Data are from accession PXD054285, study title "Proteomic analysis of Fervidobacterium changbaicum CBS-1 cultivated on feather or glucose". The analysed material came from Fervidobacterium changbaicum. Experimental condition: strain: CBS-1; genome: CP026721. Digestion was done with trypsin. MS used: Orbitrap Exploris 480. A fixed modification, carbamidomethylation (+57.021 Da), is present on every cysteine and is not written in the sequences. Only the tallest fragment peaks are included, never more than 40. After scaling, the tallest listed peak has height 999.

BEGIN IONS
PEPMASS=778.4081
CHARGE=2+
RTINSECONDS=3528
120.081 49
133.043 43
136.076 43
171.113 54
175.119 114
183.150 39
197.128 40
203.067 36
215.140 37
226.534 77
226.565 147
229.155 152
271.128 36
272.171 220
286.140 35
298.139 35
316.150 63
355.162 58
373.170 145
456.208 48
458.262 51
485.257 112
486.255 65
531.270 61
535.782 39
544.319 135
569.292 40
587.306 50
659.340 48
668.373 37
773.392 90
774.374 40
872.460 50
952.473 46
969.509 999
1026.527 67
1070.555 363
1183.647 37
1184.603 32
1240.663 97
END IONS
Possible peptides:
1. SDLGLTPVNDGNVVR (prob. 99%)
Elemental formula: C65H110N20O24; Precursor mass error: +0.9 ppm; Intensity explained: 73%; Backbone bonds with an ion: 10 of 14; Source protein: Ribosome-recycling factor (frr, A0ABX5QU71); Protein positions: 84-98; Organism: Fervidobacterium changbaicum; Precursor neutral mass: 1554.802 Da; Specificity: one end was not made by the enzyme; Order not shown by the fragments: S1-D2, G11-V14
Annotation:
- 171.11: int(LG)
- 175.12: y1
- 197.13: int(PV)
- 203.07: b2
- 215.14: int(LT)
- 286.14: int(DLG)
- 298.14: b3-H2O
- 316.15: b3
- 355.16: b4-H2O
- 373.17: b4
- 458.26: a5
- 485.26: y9^2+
- 486.26: b5
- 535.78: y10^2+
- 544.32: y5
- 569.29: b6-H2O
- 587.31: b6
- 659.34: y6
- 668.37: y13-H2O^2+
- 773.39: y7
- 872.46: y8
- 952.47: y9-NH3
- 969.51: y9
- 1070.56: y10
- 1183.65: y11
- 1240.66: y12